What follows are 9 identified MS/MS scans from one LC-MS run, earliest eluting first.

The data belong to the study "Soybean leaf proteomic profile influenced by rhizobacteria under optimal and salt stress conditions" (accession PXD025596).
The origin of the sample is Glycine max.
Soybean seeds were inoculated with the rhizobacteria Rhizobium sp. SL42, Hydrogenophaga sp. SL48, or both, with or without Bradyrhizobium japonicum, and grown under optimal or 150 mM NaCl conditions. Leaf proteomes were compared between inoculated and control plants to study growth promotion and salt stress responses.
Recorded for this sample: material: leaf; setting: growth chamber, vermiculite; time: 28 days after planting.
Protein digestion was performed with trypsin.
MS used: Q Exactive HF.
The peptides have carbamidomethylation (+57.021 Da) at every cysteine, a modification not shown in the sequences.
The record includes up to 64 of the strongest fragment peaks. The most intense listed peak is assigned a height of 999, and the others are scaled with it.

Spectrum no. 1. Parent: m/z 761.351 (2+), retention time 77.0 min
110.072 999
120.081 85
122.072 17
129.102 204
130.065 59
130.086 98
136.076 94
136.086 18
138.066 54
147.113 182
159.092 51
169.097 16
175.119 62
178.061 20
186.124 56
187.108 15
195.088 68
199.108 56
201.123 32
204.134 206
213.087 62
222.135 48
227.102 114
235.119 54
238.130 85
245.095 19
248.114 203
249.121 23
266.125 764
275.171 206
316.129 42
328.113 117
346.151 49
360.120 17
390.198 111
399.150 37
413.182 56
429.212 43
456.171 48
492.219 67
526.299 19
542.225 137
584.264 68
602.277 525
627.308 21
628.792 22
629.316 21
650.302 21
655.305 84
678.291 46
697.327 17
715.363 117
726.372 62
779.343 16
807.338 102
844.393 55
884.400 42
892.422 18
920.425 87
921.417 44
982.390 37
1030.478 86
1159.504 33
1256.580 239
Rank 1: AGHPEWELPDDAGK (confidence 0.99)
Fragment annotation:
110.072 999 Imm-H
120.081 85 none
122.072 17 none
129.102 204 y1-H2O
130.065 59 none
130.086 98 y1-NH3
136.076 94 none
136.086 18 none
138.066 54 none
147.113 182 y1
159.092 51 Imm-W
169.097 16 none
175.119 62 none
178.061 20 none
186.124 56 y2-H2O
187.108 15 y2-NH3
195.088 68 int GH
199.108 56 int PE-CO
201.123 32 none
204.134 206 y2
213.087 62 int PD
222.135 48 none
227.102 114 int PE
235.119 54 int HP
238.130 85 a3
245.095 19 none
248.114 203 b3-H2O
249.121 23 none
266.125 764 b3
275.171 206 y3
316.129 42 int EW
328.113 117 int PDD
346.151 49 none
360.120 17 none
390.198 111 y4
399.150 37 int PDDA
413.182 56 int PEW
429.212 43 int WEL
456.171 48 int PDDAG
492.219 67 b5
526.299 19 none
542.225 137 int PEWE
584.264 68 y6-H2O
602.277 525 y6
627.308 21 none
628.792 22 y11++
629.316 21 none
650.302 21 none
655.305 84 int PEWEL
678.291 46 none
697.327 17 y12++
715.363 117 y7
726.372 62 none
779.343 16 a7
807.338 102 b7
844.393 55 none
884.400 42 none
892.422 18 none
920.425 87 b8
921.417 44 none
982.390 37 none
1030.478 86 y9
1159.504 33 none
1256.580 239 y11

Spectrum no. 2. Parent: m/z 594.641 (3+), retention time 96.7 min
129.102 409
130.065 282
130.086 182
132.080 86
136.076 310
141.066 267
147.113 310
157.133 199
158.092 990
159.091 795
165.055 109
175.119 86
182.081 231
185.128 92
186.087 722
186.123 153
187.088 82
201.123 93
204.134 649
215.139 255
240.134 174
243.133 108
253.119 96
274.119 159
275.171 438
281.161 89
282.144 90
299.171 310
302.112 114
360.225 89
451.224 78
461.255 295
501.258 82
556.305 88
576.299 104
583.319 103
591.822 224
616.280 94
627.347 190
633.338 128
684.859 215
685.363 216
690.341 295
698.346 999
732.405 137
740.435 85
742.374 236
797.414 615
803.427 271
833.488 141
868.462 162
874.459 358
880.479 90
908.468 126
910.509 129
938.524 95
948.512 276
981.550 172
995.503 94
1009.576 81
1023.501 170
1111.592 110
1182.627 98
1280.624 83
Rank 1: NAIDWASRPPNVWAGK (confidence 0.99)
Fragment annotation:
129.102 409 y1-H2O
130.065 282 none
130.086 182 y1-NH3
132.080 86 none
136.076 310 none
141.066 267 none
147.113 310 y1
157.133 199 int AI-CO
158.092 990 a2
159.091 795 Imm-W
165.055 109 none
175.119 86 none
182.081 231 none
185.128 92 int AI
186.087 722 b2
186.123 153 y2-H2O
187.088 82 none
201.123 93 none
204.134 649 y2
215.139 255 none
240.134 174 none
243.133 108 none
253.119 96 none
274.119 159 int DW-CO
275.171 438 y3
281.161 89 b3-H2O
282.144 90 b3-NH3
299.171 310 b3
302.112 114 int DW
360.225 89 none
451.224 78 none
461.255 295 y4
501.258 82 int WASR
556.305 88 y10++
576.299 104 none
583.319 103 none
591.822 224 y11++
616.280 94 none
627.347 190 none
633.338 128 none
684.859 215 y12++
685.363 216 y12++ isotope
690.341 295 none
698.346 999 none
732.405 137 none
740.435 85 none
742.374 236 y13++
797.414 615 none
803.427 271 none
833.488 141 none
868.462 162 y8
874.459 358 none
880.479 90 none
908.468 126 none
910.509 129 none
938.524 95 none
948.512 276 none
981.550 172 none
995.503 94 none
1009.576 81 none
1023.501 170 none
1111.592 110 y10
1182.627 98 y11
1280.624 83 none

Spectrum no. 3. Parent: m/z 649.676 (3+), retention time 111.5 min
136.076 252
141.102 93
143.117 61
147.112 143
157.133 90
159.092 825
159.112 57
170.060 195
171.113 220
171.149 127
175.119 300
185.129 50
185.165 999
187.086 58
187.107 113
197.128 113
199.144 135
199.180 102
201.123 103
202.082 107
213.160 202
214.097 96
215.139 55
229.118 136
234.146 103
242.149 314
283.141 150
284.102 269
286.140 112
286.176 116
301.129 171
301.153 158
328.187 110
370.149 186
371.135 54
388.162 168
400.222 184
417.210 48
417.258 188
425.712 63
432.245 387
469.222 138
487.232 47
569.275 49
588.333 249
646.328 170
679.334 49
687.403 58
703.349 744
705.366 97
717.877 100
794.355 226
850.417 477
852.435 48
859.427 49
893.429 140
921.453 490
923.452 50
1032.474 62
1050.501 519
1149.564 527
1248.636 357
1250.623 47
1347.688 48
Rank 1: VIWNSVVVEAFGGGDNKR (confidence 0.99)
Fragment annotation:
136.076 252 none
141.102 93 none
143.117 61 none
147.112 143 none
157.133 90 none
159.092 825 Imm-W
159.112 57 int SV-CO
170.060 195 none
171.113 220 none
171.149 127 int VV-CO
175.119 300 y1
185.129 50 none
185.165 999 a2
187.086 58 none
187.107 113 int SV
197.128 113 none
199.144 135 int VV
199.180 102 none
201.123 103 int VE-CO
202.082 107 int NS
213.160 202 b2
214.097 96 none
215.139 55 none
229.118 136 int VE
234.146 103 none
242.149 314 none
283.141 150 int NSV-H2O
284.102 269 none
286.140 112 none
286.176 116 int SVV
301.129 171 int WN
301.153 158 int NSV
328.187 110 int VVE
370.149 186 int WNS-H2O
371.135 54 none
388.162 168 int WNS
400.222 184 int NSVV
417.210 48 none
417.258 188 y3
425.712 63 y8++
432.245 387 none
469.222 138 none
487.232 47 int WNSV
569.275 49 none
588.333 249 none
646.328 170 y6
679.334 49 none
687.403 58 none
703.349 744 y7
705.366 97 none
717.877 100 y14++
794.355 226 none
850.417 477 y8
852.435 48 none
859.427 49 y16-NH3++
893.429 140 none
921.453 490 y9
923.452 50 none
1032.474 62 none
1050.501 519 y10
1149.564 527 y11
1248.636 357 y12
1250.623 47 none
1347.688 48 y13

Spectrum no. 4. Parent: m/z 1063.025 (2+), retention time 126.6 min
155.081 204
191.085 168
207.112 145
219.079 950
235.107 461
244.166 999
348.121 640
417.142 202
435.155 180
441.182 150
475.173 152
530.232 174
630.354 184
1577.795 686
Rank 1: M[Oxidation]AESIGFESLDSLVDATVPK (confidence 0.90)
Fragment annotation:
155.081 204 b2-CH4SO
191.085 168 a2
207.112 145 none
219.079 950 b2
235.107 461 none
244.166 999 y2
348.121 640 b3
417.142 202 b4-H2O
435.155 180 b4
441.182 150 none
475.173 152 none
530.232 174 b5-H2O
630.354 184 y6
1577.795 686 y15

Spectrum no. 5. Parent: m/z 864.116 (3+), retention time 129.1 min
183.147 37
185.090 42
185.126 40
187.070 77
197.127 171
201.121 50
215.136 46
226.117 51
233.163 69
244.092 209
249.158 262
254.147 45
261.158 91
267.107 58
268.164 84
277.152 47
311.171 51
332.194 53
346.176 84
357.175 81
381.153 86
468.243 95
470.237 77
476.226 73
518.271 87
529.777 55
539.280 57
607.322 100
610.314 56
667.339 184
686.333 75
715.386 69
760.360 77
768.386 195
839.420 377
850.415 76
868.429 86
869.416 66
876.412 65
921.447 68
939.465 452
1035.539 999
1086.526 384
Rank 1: EHNLLGGFAFIGEGIPVATGAAFSSK (confidence 0.99)
Fragment annotation:
183.147 37 none
185.090 42 none
185.126 40 none
187.070 77 int GE
197.127 171 int PV
201.121 50 none
215.136 46 none
226.117 51 none
233.163 69 int FI-CO
244.092 209 int GEG
249.158 262 none
254.147 45 none
261.158 91 int FI
267.107 58 b2
268.164 84 int GIP
277.152 47 none
311.171 51 none
332.194 53 int AFI
346.176 84 none
357.175 81 int IGEG
381.153 86 b3
468.243 95 y4
470.237 77 b9++
476.226 73 b4-H2O
518.271 87 y11++
529.777 55 none
539.280 57 y5
607.322 100 b5
610.314 56 y6
667.339 184 y7
686.333 75 none
715.386 69 none
760.360 77 none
768.386 195 y8
839.420 377 y9
850.415 76 b8-H2O
868.429 86 b8
869.416 66 none
876.412 65 none
921.447 68 b9-H2O
939.465 452 b9
1035.539 999 y11
1086.526 384 b10

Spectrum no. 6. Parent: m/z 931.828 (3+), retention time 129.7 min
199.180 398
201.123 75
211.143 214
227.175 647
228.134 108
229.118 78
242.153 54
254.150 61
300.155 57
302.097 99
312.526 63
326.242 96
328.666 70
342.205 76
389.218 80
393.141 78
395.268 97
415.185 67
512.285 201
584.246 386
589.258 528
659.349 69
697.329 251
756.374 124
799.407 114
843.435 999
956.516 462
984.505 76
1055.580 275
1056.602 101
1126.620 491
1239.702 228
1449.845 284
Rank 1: LLVEDGEPVGYGDPLIAVLPSFHDIK (confidence 0.90)
Fragment annotation:
199.180 398 a2
201.123 75 int VE-CO
211.143 214 int PL
227.175 647 b2
228.134 108 none
229.118 78 int VE
242.153 54 none
254.150 61 int PVG
300.155 57 none
302.097 99 int EDG
312.526 63 none
326.242 96 b3
328.666 70 none
342.205 76 none
389.218 80 none
393.141 78 int GYGD
395.268 97 none
415.185 67 none
512.285 201 y4
584.246 386 int PSFHD
589.258 528 int PVGYGD
659.349 69 y5
697.329 251 int PSFHDI
756.374 124 b7
799.407 114 none
843.435 999 y7
956.516 462 y8
984.505 76 none
1055.580 275 y9
1056.602 101 none
1126.620 491 y10
1239.702 228 y11
1449.845 284 y13

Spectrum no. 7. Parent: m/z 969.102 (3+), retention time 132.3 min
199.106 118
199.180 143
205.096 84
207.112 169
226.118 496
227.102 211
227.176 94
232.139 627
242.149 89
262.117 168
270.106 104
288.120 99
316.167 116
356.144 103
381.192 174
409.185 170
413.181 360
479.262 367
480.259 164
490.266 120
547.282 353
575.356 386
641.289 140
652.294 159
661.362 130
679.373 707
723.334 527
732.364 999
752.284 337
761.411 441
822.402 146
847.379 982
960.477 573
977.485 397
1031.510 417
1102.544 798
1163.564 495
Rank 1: GFGFVTMSSETDMNDAIAALDGQSLDGR (confidence 0.90)
Fragment annotation:
199.106 118 none
199.180 143 none
205.096 84 b2
207.112 169 none
226.118 496 none
227.102 211 none
227.176 94 none
232.139 627 y2
242.149 89 none
262.117 168 b3
270.106 104 none
288.120 99 none
316.167 116 none
356.144 103 none
381.192 174 a4
409.185 170 b4
413.181 360 none
479.262 367 none
480.259 164 none
490.266 120 none
547.282 353 y5
575.356 386 none
641.289 140 none
652.294 159 none
661.362 130 none
679.373 707 none
723.334 527 none
732.364 999 y7
752.284 337 none
761.411 441 none
822.402 146 none
847.379 982 y8
960.477 573 y9
977.485 397 none
1031.510 417 y10
1102.544 798 y11
1163.564 495 none

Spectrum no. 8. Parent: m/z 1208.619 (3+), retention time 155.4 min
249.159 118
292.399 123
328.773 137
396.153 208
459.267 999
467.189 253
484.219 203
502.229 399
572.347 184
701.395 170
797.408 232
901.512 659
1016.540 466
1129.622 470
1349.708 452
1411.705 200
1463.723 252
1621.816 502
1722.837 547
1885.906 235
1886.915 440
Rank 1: QSQSAPLTVEEQIITIYTGTNGYLDSLEIGQVR (confidence 0.90)
Fragment annotation:
249.159 118 none
292.399 123 none
328.773 137 none
396.153 208 none
459.267 999 y4
467.189 253 none
484.219 203 b5-H2O
502.229 399 b5
572.347 184 y5
701.395 170 y6
797.408 232 none
901.512 659 y8
1016.540 466 y9
1129.622 470 y10
1349.708 452 y12
1411.705 200 b13
1463.723 252 y13
1621.816 502 y15
1722.837 547 y16
1885.906 235 y17
1886.915 440 y17 isotope

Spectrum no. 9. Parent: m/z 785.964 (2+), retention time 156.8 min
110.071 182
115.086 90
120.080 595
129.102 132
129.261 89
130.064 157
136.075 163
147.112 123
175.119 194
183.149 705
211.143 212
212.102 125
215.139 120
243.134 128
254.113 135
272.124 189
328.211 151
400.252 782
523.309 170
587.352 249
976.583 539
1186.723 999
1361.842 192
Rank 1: SSPLPIYLIGELLR (confidence 0.90)
Fragment annotation:
110.071 182 none
115.086 90 none
120.080 595 none
129.102 132 none
129.261 89 none
130.064 157 none
136.075 163 Imm-Y
147.112 123 none
175.119 194 y1
183.149 705 none
211.143 212 none
212.102 125 none
215.139 120 none
243.134 128 none
254.113 135 b3-H2O
272.124 189 b3
328.211 151 none
400.252 782 none
523.309 170 none
587.352 249 y5
976.583 539 y8
1186.723 999 y10
1361.842 192 none